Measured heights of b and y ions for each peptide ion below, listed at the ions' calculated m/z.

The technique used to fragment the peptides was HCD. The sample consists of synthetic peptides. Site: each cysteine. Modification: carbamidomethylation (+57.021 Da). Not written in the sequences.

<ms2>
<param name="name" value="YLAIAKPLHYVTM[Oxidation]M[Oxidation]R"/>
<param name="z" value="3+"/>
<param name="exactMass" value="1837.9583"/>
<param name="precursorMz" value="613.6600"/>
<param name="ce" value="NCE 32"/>
<mz_values>175.119 277.155 348.192 469.190 485.218 504.305 570.237 590.286 654.334 669.306 689.852 746.394 781.913 832.369 838.455 969.428 1007.604 1082.512 1179.565</mz_values>
<intensity_values>26 96 62 4 22 6 17 47 21 22 51 35 100 32 12 9 5 4 35</intensity_values>
<annotation>"y1" "b2" "b3" "y3" "y7(2+)" "b9(2+)" "y4" "y9(2+)" "y10(2+)" "y5" "y11(2+)" "y12(2+)" "y13(2+)" "y6" "y14(2+)" "y7" "b9" "y8" "y9"</annotation>
</ms2>

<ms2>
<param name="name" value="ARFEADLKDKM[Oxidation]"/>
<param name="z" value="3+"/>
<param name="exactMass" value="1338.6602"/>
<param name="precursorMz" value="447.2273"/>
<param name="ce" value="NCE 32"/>
<mz_values>166.053 228.146 252.632 269.139 294.148 325.681 345.664 375.214 383.194 409.175 418.713 504.257 523.767 537.270 575.294 587.814 650.354 690.321 803.405 931.500 1046.526</mz_values>
<intensity_values>20 7 3 6 9 26 2 4 3 26 2 26 5 28 11 5 3 100 8 2 2</intensity_values>
<annotation>"y1" "b2" "b4(2+)" "y4(2+)" "y2" "y5(2+)" "b6(2+)" "b3" "y6(2+)" "y3" "y7(2+)" "b4" "b9(2+)" "y4" "b5" "b10(2+)" "y5" "b6" "b7" "b8" "b9"</annotation>
</ms2>

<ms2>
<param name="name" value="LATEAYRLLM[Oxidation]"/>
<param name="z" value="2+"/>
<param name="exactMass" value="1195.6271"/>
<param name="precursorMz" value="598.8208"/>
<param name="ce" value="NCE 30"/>
<mz_values>166.053 185.128 279.137 286.176 391.715 392.221 403.214 415.219 456.236 486.256 506.760 548.323 711.386 782.423 805.420 911.466 918.504 1012.513 1031.588 1083.550</mz_values>
<intensity_values>49 61 18 17 2 5 3 7 2 2 10 17 57 100 9 40 14 67 18 22</intensity_values>
<annotation>"y1" "b2" "y2" "b3" "y6(2+)" "y3" "b7(2+)" "b4" "y7(2+)" "b5" "y8(2+)" "y4" "y5" "y6" "b7" "y7" "b8" "y8" "b9" "y9"</annotation>
</ms2>

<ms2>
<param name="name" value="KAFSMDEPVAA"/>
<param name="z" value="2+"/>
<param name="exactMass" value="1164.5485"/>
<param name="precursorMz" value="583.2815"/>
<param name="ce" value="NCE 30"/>
<mz_values>161.092 200.139 347.208 357.213 405.179 434.240 453.705 503.239 565.280 680.307 809.350 906.403 1005.471 1076.508</mz_values>
<intensity_values>65 2 5 9 9 2 28 2 8 15 100 8 59 3</intensity_values>
<annotation>"y2" "b2" "b3" "y4" "b7(2+)" "b4" "b8(2+)" "b9(2+)" "b5" "b6" "b7" "b8" "b9" "b10"</annotation>
</ms2>

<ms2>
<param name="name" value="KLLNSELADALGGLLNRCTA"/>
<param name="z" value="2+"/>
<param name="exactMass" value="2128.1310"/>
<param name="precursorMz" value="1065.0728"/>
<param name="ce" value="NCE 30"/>
<mz_values>242.186 355.270 469.313 507.234 556.345 621.277 685.388 734.361 798.472 847.445 869.509 890.010 904.467 944.483 961.488 970.025 984.536 1020.549 1055.573 1074.572 1145.609 1168.657 1260.636 1331.674 1444.758</mz_values>
<intensity_values>12 24 12 18 12 29 29 24 35 12 24 6 29 12 100 12 53 29 24 41 82 24 41 47 18</intensity_values>
<annotation>"b2" "b3" "b4" "y4" "b5" "y5" "b6" "y6" "b7" "y7" "b8" "b17(2+)" "y8" "y18(2+)" "y9" "b18(2+)" "b9" "b19(2+)" "b10" "y10" "y11" "b11" "y12" "y13" "y14"</annotation>
</ms2>

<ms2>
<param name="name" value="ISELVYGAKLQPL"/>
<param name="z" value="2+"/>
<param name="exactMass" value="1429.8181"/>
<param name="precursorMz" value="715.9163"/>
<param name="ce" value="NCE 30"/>
<mz_values>132.102 201.123 229.155 330.166 357.213 443.250 481.271 542.318 598.392 669.429 705.382 726.451 889.514 961.535 988.583 1074.619 1101.667 1202.678</mz_values>
<intensity_values>3 12 100 44 5 22 5 8 7 5 3 19 39 2 14 8 2 26</intensity_values>
<annotation>"y1" "b2" "y2" "b3" "y3" "b4" "b9(2+)" "b5" "y5" "y6" "b6" "y7" "y8" "b9" "y9" "b10" "y10" "b11"</annotation>
</ms2>

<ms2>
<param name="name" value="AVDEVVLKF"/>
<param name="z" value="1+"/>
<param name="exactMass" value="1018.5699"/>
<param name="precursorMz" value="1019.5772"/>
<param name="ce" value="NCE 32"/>
<mz_values>166.086 171.113 286.140 294.181 407.265 415.182 506.334 514.251 613.319</mz_values>
<intensity_values>6 8 23 28 12 90 10 100 20</intensity_values>
<annotation>"y1" "b2" "b3" "y2" "y3" "b4" "y4" "b5" "b6"</annotation>
</ms2>

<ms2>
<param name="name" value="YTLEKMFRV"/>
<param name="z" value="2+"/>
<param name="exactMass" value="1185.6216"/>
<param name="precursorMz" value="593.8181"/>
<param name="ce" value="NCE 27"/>
<mz_values>265.118 274.187 340.699 378.202 405.221 421.256 461.763 507.245 512.286 535.279 552.296 635.340 680.391 766.380 809.434 913.449 922.518 1023.566</mz_values>
<intensity_values>43 6 9 5 8 19 100 19 91 35 64 4 80 8 84 2 84 14</intensity_values>
<annotation>"b2" "y2" "y5(2+)" "b3" "y6(2+)" "y3" "y7(2+)" "b4" "y8(2+)" "b8(2+)" "y4" "b5" "y5" "b6" "y6" "b7" "y7" "y8"</annotation>
</ms2>

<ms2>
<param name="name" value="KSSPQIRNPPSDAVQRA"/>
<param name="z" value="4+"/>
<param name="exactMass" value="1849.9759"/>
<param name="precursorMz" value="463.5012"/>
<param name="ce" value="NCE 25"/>
<mz_values>187.611 237.145 246.156 264.642 272.664 304.507 330.177 369.209 374.215 398.219 399.235 436.562 456.257 460.241 470.746 473.283 504.783 528.278 544.320 553.309 596.825 654.339 659.347 689.857 739.392 746.379</mz_values>
<intensity_values>2 15 5 2 8 1 3 2 100 3 4 11 73 16 4 47 22 2 17 1 12 54 9 44 2 5</intensity_values>
<annotation>"y3(2+)" "y4(2+)" "y2" "b5(2+)" "y5(2+)" "b8(3+)" "y6(2+)" "b10(3+)" "y3" "b11(3+)" "b7(2+)" "b12(3+)" "b8(2+)" "b13(3+)" "y9(2+)" "y4" "b9(2+)" "b5" "y5" "b10(2+)" "b11(2+)" "b12(2+)" "y6" "b13(2+)" "b14(2+)" "y7"</annotation>
</ms2>